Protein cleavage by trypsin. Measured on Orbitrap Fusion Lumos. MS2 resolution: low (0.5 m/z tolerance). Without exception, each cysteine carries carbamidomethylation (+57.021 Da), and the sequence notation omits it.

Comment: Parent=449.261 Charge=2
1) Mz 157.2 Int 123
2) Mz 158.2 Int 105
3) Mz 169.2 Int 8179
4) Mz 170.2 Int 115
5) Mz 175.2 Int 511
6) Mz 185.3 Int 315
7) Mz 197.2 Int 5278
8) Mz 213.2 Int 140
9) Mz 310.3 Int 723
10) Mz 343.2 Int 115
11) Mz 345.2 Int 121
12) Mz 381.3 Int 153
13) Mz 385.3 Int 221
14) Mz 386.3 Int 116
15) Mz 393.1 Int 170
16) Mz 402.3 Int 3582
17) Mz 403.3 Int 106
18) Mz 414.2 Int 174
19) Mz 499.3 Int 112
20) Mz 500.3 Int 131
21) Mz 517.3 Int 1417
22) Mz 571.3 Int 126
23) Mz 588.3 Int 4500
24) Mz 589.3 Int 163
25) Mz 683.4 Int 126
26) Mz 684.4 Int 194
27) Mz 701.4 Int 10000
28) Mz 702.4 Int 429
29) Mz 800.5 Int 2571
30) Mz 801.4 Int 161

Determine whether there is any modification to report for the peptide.
None to report.

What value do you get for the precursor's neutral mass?
The expression (m/z − 1.00728) × 2 evaluates to 896.507 Da.

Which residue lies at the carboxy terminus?
R, that is, arginine.

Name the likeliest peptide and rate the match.
PVIADGGIR (high)

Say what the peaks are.
169.2 = a2 | 175.2 = y1 | 197.2 = b2 | 310.3 = b3 | 345.2 = y3 | 381.3 = b4 | 385.3 = y4-NH3 | 402.3 = y4 | 403.3 = y4 isotope | 517.3 = y5 | 588.3 = y6 | 589.3 = y6 isotope | 701.4 = y7 | 702.4 = y7 isotope | 800.5 = y8 | 801.4 = y8 isotope

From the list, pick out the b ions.
b2, b3 and b4.

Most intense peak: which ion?
m/z 701.4 = y7; the last 7 residues (IADGGIR), charge 1+.

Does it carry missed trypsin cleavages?
No missed cleavages.